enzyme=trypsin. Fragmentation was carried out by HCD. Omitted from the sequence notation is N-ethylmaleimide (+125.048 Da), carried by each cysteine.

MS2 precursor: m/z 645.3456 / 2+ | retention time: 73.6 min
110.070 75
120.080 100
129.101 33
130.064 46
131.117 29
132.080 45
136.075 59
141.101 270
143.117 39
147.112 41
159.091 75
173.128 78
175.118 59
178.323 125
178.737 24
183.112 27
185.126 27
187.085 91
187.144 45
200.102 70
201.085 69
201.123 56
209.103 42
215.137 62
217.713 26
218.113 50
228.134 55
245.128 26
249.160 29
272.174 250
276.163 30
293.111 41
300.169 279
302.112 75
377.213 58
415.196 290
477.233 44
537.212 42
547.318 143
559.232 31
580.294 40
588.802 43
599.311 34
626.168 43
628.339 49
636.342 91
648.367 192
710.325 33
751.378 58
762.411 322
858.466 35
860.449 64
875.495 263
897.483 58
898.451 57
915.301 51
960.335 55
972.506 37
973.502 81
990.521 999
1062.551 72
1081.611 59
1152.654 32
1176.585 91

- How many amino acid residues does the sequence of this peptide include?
  11 residues long.

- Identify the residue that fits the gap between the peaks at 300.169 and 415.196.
  A difference of 115.027 is observed; it matches aspartate (D), residue mass 115.027.

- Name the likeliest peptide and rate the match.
  LWDLNTGLTTR
Certainty: 0.99

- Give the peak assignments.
  175.118: y1 +R
276.163: y2 +T
377.213: y3 +T
547.318: y5 +GL
648.367: y6 +T
762.411: y7 +N
875.495: y8 +L
990.521: y9 +D
1176.585: y10 +W
588.802: y10^2
300.169: b2 +LW
415.196: b3 +D
858.466: y8-NH3
972.506: y9-H2O
973.502: y9-NH3
580.294: y10-NH3^2
272.174: a2
636.342: p-H2O^2
187.144: internal-LT-CO
215.137: internal-LT
228.134: internal-LN
302.112: internal-WD
159.091: W immonium